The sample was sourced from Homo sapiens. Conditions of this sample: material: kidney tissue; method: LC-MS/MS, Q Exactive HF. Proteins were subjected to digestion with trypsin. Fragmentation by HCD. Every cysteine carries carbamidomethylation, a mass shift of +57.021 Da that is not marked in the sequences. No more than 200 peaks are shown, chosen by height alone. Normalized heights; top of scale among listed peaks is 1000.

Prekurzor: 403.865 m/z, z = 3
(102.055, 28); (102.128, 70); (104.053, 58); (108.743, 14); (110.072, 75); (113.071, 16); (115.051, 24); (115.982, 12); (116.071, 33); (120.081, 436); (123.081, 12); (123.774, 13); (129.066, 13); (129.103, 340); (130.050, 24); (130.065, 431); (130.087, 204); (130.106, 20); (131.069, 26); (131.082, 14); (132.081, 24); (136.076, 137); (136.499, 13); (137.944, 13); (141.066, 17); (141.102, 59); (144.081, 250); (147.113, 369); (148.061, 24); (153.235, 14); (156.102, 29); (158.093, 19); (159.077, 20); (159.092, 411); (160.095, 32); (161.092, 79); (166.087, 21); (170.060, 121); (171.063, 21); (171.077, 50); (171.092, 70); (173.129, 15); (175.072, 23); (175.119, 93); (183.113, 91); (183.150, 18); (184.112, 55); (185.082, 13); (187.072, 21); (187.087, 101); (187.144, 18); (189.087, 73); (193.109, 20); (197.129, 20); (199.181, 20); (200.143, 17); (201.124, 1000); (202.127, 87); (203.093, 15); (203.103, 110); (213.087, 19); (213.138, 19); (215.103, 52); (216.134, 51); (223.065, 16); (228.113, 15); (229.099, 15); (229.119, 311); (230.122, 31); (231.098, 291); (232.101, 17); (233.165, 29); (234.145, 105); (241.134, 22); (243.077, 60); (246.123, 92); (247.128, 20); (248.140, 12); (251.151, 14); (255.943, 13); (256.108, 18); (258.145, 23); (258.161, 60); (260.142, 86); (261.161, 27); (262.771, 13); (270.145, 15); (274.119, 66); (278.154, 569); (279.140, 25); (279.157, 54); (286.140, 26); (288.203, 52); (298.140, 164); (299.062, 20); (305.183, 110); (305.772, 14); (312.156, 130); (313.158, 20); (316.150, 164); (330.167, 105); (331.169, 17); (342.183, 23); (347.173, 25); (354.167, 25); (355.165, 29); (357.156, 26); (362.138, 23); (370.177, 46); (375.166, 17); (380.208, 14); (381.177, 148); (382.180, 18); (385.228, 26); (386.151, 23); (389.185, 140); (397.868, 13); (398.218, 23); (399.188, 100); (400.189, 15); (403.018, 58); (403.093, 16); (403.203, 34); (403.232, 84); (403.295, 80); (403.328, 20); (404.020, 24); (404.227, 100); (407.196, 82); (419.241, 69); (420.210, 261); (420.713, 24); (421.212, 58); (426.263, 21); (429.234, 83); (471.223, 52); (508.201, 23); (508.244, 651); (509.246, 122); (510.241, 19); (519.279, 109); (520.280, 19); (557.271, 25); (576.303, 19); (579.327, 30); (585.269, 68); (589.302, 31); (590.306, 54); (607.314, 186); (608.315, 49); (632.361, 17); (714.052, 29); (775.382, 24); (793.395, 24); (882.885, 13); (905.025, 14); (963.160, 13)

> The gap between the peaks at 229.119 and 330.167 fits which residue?
That is a gap of 101.048, so it matches threonine (T) (residue mass 101.048).

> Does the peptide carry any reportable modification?
No modification to report.

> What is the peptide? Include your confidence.
DLTSWVTEMK
Confidence: 0.99

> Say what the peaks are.
147.113 y1, 278.154 y2, 407.196 y3, 508.244 y4, 607.314 y5, 793.395 y6, 229.119 b2, 330.167 b3, 129.103 y1-H2O, 130.087 y1-NH3, 260.142 y2-H2O, 389.185 y3-H2O, 589.302 y5-H2O, 775.382 y6-H2O, 312.156 b3-H2O, 399.188 b4-H2O, 585.269 b5-H2O, 201.124 a2, 161.092 TS-CO internal, 171.077 TS-H2O internal, 189.087 TS internal, 203.103 TE-CO internal, 213.087 TE-H2O internal, 231.098 TE internal, 246.123 SW-CO internal, 256.108 SW-H2O internal, 274.119 SW internal, 357.156 TSW-H2O internal, 362.138 TEM internal, 375.166 TSW internal, 102.055 immonium E, 104.053 immonium M, 159.092 immonium W, 160.095 immonium W 13C, 202.127 a2 13C, 230.122 b2 13C, 232.101 TE internal 13C, 247.128 SW-CO internal 13C, 279.157 y2 13C, 313.158 b3-H2O 13C, 331.169 b3 13C, 400.189 b4-H2O 13C, 509.246 y4 13C, 608.315 y5 13C
Another precursor seems to contribute: DSLIFLVDASK/3 at m/z 403.22, with 234.145 y2, 305.183 y3, 316.150 b3, 420.210 y4, 429.234 b4, 519.279 y5, 576.303 b5, 632.361 y6